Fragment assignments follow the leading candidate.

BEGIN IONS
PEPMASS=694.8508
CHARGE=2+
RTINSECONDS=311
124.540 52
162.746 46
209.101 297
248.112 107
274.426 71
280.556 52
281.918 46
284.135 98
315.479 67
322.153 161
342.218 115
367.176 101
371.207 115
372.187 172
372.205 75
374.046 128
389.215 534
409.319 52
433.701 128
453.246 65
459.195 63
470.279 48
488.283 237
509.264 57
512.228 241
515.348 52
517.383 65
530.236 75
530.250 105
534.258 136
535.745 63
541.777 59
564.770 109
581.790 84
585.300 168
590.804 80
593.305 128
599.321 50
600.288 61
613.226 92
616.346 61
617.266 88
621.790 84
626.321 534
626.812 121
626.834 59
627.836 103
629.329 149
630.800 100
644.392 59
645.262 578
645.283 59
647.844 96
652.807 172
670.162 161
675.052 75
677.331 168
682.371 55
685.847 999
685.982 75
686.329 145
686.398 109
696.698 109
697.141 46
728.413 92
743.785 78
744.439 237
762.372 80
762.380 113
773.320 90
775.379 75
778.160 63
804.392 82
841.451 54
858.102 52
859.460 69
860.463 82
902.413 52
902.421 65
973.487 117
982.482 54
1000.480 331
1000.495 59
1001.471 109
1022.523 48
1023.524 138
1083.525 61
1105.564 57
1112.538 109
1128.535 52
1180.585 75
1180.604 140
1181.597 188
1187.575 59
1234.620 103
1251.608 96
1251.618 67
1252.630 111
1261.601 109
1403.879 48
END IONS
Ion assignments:
389.22  y4
488.28  y5
744.44  y7
859.46  y8
1022.52  y9
1180.60  y11
590.80  y11 2+
1251.62  y12
626.32  y12 2+
209.10  b2
367.18  b4
530.24  b5
645.26  b6
773.32  b7
1000.48  b9
1128.54  b10
564.77  b10 2+
621.79  b12 2+
372.19  y4-NH3
841.45  y8-H2O
1105.56  y10-H2O
581.79  y11-H2O 2+
1234.62  y12-NH3
248.11  b3-H2O
512.23  b5-H2O
982.48  b9-H2O
617.27  a6
685.85  precursor-H2O 2+
686.33  precursor-NH3 2+
1181.60  y11 iso1
Proposed sequence: HAGTYDQKVQGGK
Match probability: 99%
Modified residues: none | Molecular formula: C59H93N19O20 | Calculated mass: 1387.6844 Da | Precursor mass error: +1.9 ppm | Intensity explained: 49% | Backbone bonds with an ion: 10 of 12 | Protein match: Tubulin polymerization-promoting protein (Tppp, Q7TQD2) | Position in protein: 206-218 | Precursor neutral mass: 1387.687 Da

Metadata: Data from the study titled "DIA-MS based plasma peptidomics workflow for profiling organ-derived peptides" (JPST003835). Organism(s): Mus musculus. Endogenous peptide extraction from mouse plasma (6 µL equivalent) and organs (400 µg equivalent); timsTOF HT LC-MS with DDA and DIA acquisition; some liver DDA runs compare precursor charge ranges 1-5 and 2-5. Conditions of this sample: material: cerebellum; extract: endogenous peptide extract. No protease digestion was performed before the peptides were measured. Instrument for these spectra: timsTOF HT.